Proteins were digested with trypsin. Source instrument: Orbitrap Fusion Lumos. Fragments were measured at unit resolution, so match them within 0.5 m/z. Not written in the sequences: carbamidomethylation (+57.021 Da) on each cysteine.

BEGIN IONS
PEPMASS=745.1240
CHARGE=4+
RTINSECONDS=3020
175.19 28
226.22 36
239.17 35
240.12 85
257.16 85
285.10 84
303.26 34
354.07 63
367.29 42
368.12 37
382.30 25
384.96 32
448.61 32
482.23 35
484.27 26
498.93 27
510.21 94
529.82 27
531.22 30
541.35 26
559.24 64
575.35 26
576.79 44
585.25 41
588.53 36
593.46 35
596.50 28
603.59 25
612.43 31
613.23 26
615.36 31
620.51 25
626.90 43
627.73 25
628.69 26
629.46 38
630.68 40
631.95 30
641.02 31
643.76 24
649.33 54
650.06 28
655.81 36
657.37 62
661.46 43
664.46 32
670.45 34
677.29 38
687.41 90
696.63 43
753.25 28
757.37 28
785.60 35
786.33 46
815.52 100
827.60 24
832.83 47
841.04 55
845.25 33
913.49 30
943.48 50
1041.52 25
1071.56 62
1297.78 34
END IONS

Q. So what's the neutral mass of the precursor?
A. Using (m/z − 1.00728) × 4, the mass is 2976.467 Da.

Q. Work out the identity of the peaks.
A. y1 at 175.19, y2 at 303.26, y4 at 559.24, y5 at 687.41, y6 at 815.52, y7 at 943.48, y8 at 1071.56, y10^2 at 664.46, y13^2 at 841.04, b2 at 285.10, b3 at 382.30, b4 at 510.21, b5 at 657.37, b6 at 785.60, b7 at 913.49, b8 at 1041.52, b9^2 at 585.25, b10 at 1297.78, b10^2 at 649.33, y4-H2O at 541.35, a2 at 257.16, a6 at 757.37, b12-H2O^2 or b12-NH3^2 at 753.25

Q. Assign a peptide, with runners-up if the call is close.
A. RQPQFQQQQQPQQQQQQQQQQQR
Assignment confidence: 0.99
Also possible: none

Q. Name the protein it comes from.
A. Autophagy-related protein 13 (ATG13, Q06628), residues 305 to 327.

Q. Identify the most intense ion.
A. mz=815.52; ion=y6; description=the last 6 residues (QQQQQR), charge 1+

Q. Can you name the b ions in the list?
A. b2, b3, b4, b5, b6, b7, b8, b9 and b10.

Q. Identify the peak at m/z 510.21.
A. The peak at m/z 510.21 belongs to b4, i.e. the first 4 residues (RQPQ), charge 1+.